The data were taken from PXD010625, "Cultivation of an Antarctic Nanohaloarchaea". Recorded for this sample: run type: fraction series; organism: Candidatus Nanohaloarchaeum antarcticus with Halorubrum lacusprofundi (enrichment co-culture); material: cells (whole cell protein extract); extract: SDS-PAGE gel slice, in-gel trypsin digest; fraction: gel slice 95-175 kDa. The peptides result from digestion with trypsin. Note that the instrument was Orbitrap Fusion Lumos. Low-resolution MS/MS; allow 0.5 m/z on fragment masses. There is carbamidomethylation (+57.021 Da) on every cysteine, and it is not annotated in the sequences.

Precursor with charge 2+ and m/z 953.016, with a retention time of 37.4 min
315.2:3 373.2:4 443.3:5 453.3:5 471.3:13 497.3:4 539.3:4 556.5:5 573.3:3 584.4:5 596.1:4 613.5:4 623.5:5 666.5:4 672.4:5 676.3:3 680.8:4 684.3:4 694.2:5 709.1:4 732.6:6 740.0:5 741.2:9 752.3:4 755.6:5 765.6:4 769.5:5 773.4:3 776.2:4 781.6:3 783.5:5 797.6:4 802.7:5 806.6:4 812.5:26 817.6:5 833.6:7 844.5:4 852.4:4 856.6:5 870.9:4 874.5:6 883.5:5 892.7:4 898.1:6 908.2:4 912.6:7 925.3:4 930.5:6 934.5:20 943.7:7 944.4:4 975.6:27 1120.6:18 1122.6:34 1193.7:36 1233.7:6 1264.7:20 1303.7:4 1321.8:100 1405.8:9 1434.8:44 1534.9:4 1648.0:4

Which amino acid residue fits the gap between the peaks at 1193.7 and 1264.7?
Observed difference: 71.0. Matching residue: alanine (A). Residue mass: 71.0.

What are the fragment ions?
- 315.2: a4+
- 373.2: y3+
- 443.3: a5+
- 453.3: b5-H2O+
- 471.3: b5+
- 556.5: a6+
- 584.4: b6+
- 613.5: a7+
- 623.5: b7-H2O+
- 765.6: b9-H2O+
- 783.5: b9+
- 812.5: y7+
- 912.6: b10-H2O+
- 930.5: b10+
- 975.6: y8+
- 1122.6: y9+
- 1193.7: y10+
- 1264.7: y11+
- 1303.7: y12-H2O+
- 1321.8: y12+
- 1405.8: a14+
- 1434.8: y13+

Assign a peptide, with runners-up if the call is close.
DGLGKIGAAFYPDQVVVR [99%]

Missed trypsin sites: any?
1 in total, after K5.

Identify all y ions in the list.
y3, y7, y8, y9, y10, y11, y12 and y13.

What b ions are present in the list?
b5, b6, b9 and b10.

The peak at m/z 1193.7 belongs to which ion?
The signal at m/z 1193.7 corresponds to y10+, namely the last 10 residues (AFYPDQVVVR), charge 1+.